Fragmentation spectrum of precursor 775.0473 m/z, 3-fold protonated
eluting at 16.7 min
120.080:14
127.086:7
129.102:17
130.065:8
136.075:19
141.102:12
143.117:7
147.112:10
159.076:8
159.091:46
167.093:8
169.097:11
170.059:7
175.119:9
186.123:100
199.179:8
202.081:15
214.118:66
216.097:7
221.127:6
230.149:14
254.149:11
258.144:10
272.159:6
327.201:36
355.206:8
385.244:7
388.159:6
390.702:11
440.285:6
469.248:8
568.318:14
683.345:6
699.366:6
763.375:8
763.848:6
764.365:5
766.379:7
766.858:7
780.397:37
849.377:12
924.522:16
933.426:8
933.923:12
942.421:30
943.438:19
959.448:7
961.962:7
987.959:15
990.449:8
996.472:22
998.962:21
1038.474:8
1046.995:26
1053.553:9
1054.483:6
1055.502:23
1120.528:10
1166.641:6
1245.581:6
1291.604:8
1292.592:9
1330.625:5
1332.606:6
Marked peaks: y1 +K 147.112, y3 +HA 355.206, y4 +N 469.248, y5 +V 568.318, y6 +D 683.345, y7 +P 780.397, y7²⁺ 390.702, y11 1245.581, y12 +S 1332.606, y13²⁺ +H[+57.0215] 763.848, y15²⁺ +GN 849.377, y16²⁺ +W 942.421, y17²⁺ +I 998.962, y18²⁺ +I 1055.502, b2 +NV 214.118, b3 +I 327.201, b4 +I 440.285, y1-H2O 129.102, y7-NH3 763.375, y9-NH3 1054.483, y17-NH3²⁺ 990.449, y18-NH3²⁺ 1046.995, a2 186.123, int. SQ 216.097, imm. Y 136.075, imm. W 159.091
Peptide: NVIIWGNH[+57.0215]SSSQYPDVNHAK, probability 0.75

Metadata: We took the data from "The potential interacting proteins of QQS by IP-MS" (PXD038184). Source species: Arabidopsis thaliana. Sample details: material: anthers; time: flower stage 12-15; extract: immunoprecipitate. Protein cleavage by trypsin. The instrument in this experiment was LTQ; ions were fragmented by HCD.